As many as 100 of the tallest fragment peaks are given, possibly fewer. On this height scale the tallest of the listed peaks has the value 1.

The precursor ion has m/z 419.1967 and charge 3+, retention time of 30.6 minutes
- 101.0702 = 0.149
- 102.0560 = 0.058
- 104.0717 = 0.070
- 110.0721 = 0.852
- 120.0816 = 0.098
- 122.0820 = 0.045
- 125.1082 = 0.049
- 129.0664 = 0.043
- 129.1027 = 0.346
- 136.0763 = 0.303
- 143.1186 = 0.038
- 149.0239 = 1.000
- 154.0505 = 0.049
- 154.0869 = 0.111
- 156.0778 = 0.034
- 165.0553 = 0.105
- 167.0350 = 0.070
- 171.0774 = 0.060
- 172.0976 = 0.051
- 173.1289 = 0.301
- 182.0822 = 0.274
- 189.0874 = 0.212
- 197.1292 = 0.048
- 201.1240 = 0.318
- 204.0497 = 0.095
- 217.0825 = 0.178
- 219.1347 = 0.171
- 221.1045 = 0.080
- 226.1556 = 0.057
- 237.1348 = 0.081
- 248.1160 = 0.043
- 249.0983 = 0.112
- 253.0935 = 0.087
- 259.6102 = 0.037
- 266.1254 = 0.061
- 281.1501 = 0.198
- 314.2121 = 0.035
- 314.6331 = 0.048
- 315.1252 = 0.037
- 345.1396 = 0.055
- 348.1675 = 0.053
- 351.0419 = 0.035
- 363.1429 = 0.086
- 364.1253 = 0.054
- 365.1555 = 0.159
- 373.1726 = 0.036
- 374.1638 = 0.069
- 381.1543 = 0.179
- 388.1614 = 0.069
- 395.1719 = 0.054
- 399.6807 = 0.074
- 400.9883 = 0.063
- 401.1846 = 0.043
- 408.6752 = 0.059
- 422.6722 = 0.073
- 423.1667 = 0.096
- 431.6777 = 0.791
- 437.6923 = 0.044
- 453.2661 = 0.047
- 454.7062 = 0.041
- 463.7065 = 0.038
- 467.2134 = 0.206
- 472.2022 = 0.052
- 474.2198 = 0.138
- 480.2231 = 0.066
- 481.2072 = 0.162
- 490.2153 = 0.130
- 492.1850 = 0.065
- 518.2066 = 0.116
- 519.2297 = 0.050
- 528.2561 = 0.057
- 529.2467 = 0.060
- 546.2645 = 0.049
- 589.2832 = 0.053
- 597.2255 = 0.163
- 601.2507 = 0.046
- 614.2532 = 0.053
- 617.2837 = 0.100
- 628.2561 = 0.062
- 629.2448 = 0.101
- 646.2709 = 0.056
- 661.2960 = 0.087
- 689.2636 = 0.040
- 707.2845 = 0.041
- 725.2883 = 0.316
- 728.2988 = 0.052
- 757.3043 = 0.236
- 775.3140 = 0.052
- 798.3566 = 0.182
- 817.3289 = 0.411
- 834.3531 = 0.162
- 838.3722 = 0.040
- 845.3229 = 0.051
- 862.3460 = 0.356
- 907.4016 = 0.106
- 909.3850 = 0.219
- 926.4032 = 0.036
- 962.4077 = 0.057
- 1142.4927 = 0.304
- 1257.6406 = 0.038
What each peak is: y1 at 182.0822, y2 at 281.1501, y4 at 546.2645, y5 at 661.2960, y6 at 798.3566, y6(2+) at 399.6807, y7(2+) at 463.7065, y9 at 1142.4927, b2 at 201.1240, b7 at 838.3722, y4-H2O at 528.2561, y4-NH3 at 529.2467, y7-NH3 at 909.3850, y7-H2O(2+) at 454.7062, y8-H2O(2+) at 519.2297, a2 at 173.1289, internal SEQ at 345.1396, internal QHD at 381.1543, internal EQH at 395.1719, internal DQHV at 480.2231, immonium Q at 101.0702, immonium E at 102.0560, immonium H at 110.0721, immonium Y at 136.0763
Candidate: LSEQHDQHVY
Probability correct: 0.99
Elemental formula: C54H78N16O19; Calculated monoisotopic mass: 1254.5629 Da; Mass error: +4.3 ppm; Matched intensity: 31%; Backbone bonds with an ion: 9 of 9; Protein: Small RNA 2'-O-methyltransferase (HENMT1, Q5T8I9); Location: 241-250; Neutral mass: 1254.568 Da

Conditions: Sample species: Homo sapiens. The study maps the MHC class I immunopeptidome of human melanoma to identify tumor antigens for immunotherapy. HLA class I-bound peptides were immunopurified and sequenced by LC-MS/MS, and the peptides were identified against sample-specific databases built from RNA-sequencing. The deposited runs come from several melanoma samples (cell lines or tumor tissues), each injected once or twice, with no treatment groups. The sample: extract: MHC class I immunoprecipitated peptides. The peptides were measured without protease digestion. Spectra from orbitrap.